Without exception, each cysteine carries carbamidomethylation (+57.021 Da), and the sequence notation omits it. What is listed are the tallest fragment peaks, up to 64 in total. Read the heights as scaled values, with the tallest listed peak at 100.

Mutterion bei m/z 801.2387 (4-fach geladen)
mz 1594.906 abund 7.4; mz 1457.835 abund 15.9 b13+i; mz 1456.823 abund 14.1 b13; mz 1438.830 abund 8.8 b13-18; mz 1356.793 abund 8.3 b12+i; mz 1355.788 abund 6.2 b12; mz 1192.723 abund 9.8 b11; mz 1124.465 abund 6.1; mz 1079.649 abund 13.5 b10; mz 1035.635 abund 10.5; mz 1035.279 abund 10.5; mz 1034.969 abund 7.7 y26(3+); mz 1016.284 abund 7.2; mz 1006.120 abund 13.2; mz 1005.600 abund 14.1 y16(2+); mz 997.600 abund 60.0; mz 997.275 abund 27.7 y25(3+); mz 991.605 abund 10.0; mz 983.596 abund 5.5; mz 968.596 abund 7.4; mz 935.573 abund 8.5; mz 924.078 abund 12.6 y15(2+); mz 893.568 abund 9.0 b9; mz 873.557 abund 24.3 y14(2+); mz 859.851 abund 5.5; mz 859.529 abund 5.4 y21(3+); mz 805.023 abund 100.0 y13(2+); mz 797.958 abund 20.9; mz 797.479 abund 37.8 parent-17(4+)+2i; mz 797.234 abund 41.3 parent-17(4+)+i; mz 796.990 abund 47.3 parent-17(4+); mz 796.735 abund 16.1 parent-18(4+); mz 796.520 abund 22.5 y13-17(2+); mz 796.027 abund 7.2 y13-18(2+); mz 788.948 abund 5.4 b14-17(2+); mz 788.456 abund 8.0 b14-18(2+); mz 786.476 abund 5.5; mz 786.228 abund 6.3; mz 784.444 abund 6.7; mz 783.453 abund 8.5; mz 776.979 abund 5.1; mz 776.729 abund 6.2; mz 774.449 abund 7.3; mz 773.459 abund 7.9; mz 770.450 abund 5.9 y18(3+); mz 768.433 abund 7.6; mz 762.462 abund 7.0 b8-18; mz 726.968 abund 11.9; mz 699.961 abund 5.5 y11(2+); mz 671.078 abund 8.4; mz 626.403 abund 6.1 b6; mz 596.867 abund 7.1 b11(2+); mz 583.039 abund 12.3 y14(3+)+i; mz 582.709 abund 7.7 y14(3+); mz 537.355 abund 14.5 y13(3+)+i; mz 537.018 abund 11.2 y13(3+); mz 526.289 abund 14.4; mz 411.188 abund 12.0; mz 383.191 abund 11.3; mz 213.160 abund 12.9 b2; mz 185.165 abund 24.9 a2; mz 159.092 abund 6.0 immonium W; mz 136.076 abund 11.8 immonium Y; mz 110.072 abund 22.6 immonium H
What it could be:
  VLSVARPGLWLYTHPLIKLLFLPRRSR, 0.90
Modified residues: none
Formula: C153H249N43O32
Matched intensity: 68%
Protein's organism: Homo sapiens

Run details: Biological source: Homo sapiens. Protease for the digest: trypsin. Fragmented using HCD.